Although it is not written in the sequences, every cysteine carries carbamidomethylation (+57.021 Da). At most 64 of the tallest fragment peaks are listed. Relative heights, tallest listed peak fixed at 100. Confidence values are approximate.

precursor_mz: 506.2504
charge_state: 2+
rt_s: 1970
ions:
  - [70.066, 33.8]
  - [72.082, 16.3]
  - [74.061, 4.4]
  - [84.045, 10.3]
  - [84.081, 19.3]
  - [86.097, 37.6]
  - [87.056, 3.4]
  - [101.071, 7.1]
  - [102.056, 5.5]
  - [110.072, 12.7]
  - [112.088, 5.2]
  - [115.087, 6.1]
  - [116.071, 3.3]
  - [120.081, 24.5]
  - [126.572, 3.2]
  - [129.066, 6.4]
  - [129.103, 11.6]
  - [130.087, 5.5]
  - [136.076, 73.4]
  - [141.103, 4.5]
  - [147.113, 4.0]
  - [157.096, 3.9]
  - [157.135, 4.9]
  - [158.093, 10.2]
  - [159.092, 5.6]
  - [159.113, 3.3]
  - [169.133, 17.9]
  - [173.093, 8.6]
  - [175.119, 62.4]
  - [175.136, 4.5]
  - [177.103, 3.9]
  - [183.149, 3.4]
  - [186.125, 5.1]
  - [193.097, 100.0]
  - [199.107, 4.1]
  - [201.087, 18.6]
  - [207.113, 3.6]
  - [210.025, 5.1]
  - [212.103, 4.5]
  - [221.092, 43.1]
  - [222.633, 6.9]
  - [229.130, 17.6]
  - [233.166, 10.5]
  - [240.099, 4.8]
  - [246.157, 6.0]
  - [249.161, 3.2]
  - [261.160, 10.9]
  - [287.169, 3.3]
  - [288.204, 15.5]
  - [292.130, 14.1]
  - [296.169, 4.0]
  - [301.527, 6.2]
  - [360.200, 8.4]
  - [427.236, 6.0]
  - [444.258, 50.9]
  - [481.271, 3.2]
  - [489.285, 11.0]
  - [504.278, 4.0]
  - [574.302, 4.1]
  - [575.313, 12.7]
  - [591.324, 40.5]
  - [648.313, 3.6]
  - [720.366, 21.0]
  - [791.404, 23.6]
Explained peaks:
175.119 y1
246.157 y2
444.258 y4
222.633 y4 2+
591.324 y5
296.169 y5 2+
720.366 y6
791.404 y7
221.092 b2
292.130 b3
158.093 y1-NH3
229.130 y2-NH3
427.236 y4-NH3
574.302 y5-NH3
193.097 a2
173.093 int TA
199.107 int PT
201.087 int AE
70.066 imm P
74.061 imm T
84.045 imm E-H2O
102.056 imm E
112.088 imm R-NH3
120.081 imm F
136.076 imm Y
Call: GYAEFPTAR [very strong]
Matched intensity: 66%
Observed mass: 1010.486 Da
Order not fixed by the main ion series: G1-Y2, P6-T7

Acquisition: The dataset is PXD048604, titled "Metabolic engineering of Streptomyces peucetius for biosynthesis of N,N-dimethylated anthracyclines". Sample source (organism): Streptomyces peucetius subsp. caesius. The peptides result from digestion with trypsin. Spectra were recorded on Q Exactive HF using HCD fragmentation.